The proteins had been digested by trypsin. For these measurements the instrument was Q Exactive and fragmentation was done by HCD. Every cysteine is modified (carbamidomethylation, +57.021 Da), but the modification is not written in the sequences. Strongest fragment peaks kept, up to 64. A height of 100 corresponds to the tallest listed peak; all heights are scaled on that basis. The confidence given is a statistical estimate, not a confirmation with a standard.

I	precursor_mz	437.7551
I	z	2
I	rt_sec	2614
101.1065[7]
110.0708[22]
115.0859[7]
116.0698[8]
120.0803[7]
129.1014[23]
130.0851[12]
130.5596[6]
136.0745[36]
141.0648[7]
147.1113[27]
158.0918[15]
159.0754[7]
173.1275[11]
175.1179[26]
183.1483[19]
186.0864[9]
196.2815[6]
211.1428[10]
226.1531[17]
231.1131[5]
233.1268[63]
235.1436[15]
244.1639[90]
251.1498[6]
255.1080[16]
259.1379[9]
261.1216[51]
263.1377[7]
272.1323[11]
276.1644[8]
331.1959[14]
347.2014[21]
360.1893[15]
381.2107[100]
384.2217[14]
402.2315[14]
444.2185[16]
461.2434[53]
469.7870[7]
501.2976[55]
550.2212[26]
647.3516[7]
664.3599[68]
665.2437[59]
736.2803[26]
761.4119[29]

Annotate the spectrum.
Imm-K at 101.11; y1-H2O at 129.10; y1-NH3 at 130.09; Imm-Y at 136.07; int(AS-H2O) at 141.06; y1 at 147.11; int(AS) at 159.08; a2 at 183.15; b2 at 211.14; y2-H2O at 226.15; int(PY-CO) at 233.13; int(YV-CO) at 235.14; y2 at 244.16; y5++ at 251.15; int(PY) at 261.12; int(YV) at 263.14; y3 at 331.20; int(PYV) at 360.19; y7++ at 381.21; y4-H2O at 384.22; y4 at 402.23; y5 at 501.30; y6 at 664.36; y7 at 761.41

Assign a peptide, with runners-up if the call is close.
IPYVASPK
Assignment confidence: 99%
Other contenders: none

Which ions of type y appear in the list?
y1, y2, y3, y4, y5, y6 and y7.

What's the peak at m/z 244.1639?
m/z 244.1639: y2, the last 2 residues (PK), charge 1+.

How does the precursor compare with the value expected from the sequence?
The computed m/z is 437.7553; the error is therefore -0.4 ppm.

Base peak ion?
At m/z 381.2107 the ion is y7++, which denotes the last 7 residues (PYVASPK), charge 2+.